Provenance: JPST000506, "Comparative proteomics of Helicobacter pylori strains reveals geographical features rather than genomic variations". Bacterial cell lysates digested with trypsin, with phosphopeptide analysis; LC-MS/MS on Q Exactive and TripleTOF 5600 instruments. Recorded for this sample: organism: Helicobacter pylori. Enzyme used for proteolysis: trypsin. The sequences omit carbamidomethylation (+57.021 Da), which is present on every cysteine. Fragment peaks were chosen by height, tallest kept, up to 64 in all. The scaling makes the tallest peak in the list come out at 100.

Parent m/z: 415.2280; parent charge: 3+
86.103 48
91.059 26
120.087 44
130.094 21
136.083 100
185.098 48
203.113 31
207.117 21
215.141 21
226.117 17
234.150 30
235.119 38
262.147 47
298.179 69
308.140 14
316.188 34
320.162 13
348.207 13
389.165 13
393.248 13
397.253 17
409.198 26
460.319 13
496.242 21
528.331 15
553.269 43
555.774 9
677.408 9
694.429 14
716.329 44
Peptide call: TTLLVYGSFDK - 0.99
PTMs: none; Formula: C58H90N12O18; Calculated monoisotopic mass: 1242.6496 Da; Intensity explained: 41%; Backbone bonds with an ion: 6 of 10; From protein: Aconitate hydratase B (acnB, P56418); Neutral mass: 1242.662 Da
Peak identities:
185.098 → b2-H2O
262.147 → y2
298.179 → b3-H2O
316.188 → b3
320.162 → internal VYG
409.198 → y3
496.242 → y4
528.331 → b5
553.269 → y5
716.329 → y6